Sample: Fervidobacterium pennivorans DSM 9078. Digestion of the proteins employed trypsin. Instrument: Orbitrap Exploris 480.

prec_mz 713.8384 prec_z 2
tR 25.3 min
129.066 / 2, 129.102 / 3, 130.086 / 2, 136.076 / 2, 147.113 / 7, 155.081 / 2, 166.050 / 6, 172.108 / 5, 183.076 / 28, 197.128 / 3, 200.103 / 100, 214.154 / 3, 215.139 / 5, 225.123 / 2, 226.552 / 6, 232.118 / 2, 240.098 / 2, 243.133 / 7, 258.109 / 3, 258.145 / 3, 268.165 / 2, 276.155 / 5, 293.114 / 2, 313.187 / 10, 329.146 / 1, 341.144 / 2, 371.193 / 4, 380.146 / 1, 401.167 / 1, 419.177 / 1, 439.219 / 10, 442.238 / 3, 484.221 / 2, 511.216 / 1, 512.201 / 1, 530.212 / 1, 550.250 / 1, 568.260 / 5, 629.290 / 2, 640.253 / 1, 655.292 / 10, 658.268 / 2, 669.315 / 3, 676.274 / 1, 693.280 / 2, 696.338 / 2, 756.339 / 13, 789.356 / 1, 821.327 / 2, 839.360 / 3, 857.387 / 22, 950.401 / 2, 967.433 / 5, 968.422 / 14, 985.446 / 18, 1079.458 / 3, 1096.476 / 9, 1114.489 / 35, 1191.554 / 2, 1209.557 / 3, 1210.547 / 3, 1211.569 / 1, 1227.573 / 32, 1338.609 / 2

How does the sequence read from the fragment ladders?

At charge 2+, a precursor m/z of 713.8384 gives a neutral mass of 1425.662 Da.

y ions, from the C-terminus, starting at water plus a proton (19.018):
y1 147.113: +128.095 = K
y2 276.155: +129.042 = E
y3 439.219: +163.064 = Y
y4 568.260: +129.041 = E
y5 655.292: +87.032 = S
y6 756.339: +101.047 = T
y7 857.387: +101.048 = T
y8 985.446: +128.059 = Q
y9 1114.489: +129.043 = E
y10 1227.573: +113.084 = L/I
Last y ion to MH+: 199.10 = tentatively A + Q, order unknown

b ladder (N-terminus first), start = proton (1.007):
b2 200.103: +199.096 = tentatively A + Q, order unknown
b3 313.187: +113.084 = L/I

The steps fix [199.096]LEQTTSEYEK, where a mass stands for residues that they leave open. L stands for leucine or isoleucine, which have the same mass.

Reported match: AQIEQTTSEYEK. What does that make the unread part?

199.096 = AQ (calculated 199.096)
Whole peptide: calculated 1425.662 Da, measured 1425.662.

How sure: 0.99
Fragment assignments: {"147.113": "y1", "276.155": "y2", "439.219": "y3", "568.260": "y4", "655.292": "y5", "756.339": "y6", "857.387": "y7", "985.446": "y8", "1114.489": "y9", "1227.573": "y10", "200.103": "b2", "313.187": "b3", "129.102": "y1-H2O", "130.086": "y1-NH3", "258.145": "y2-H2O", "550.250": "y4-H2O", "967.433": "y8-H2O", "968.422": "y8-NH3", "484.221": "y8-H2O^2+", "1096.476": "y9-H2O", "1209.557": "y10-H2O", "1210.547": "y10-NH3", "1338.609": "y11-NH3", "669.315": "y11-H2O^2+", "183.076": "b2-NH3", "172.108": "a2", "215.139": "int(IE-CO)", "225.123": "int(IE-H2O)", "240.098": "int(EQ-H2O)", "243.133": "int(IE)", "258.109": "int(EQ)", "293.114": "int(EY)", "371.193": "int(QIE)", "380.146": "int(SEY)", "419.177": "int(TTSE)", "136.076": "Y immonium"}